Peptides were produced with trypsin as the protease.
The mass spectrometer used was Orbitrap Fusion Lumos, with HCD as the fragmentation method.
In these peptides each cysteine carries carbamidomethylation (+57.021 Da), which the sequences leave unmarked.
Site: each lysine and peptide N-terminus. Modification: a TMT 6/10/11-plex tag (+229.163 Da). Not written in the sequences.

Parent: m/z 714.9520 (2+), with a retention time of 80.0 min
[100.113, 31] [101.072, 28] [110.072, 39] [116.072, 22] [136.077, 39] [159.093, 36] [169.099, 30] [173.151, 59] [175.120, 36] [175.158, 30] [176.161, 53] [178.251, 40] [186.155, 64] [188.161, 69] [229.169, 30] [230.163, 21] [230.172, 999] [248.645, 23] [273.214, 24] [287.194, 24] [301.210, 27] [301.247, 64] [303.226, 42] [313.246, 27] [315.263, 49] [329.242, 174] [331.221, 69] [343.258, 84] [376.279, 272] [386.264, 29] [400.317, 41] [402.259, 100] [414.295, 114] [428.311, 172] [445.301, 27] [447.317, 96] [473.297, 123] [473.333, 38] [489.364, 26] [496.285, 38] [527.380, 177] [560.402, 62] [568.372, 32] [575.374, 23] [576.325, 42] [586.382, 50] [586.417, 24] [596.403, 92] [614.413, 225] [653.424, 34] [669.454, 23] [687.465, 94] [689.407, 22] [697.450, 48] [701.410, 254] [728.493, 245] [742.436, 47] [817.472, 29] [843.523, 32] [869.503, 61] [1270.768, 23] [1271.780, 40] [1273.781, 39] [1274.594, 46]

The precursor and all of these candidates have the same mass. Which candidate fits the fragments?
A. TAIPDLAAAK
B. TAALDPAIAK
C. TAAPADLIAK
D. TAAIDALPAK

B, that is, TAALDPAIAK. Series b and y, matched ions: 4 for A, 11 for B, 7 for C and 9 for D.

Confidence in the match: 0.99
Peaks accounted for: 376.28 -> y1, 447.32 -> y2, 560.40 -> y3, 728.49 -> y5, 843.52 -> y6, 331.22 -> b1, 402.26 -> b2, 473.30 -> b3, 586.38 -> b4, 701.41 -> b5, 869.50 -> b7, 614.41 -> y4-NH3, 568.37 -> b4-H2O, 303.23 -> a1, 445.30 -> a3, 230.17 -> tag ion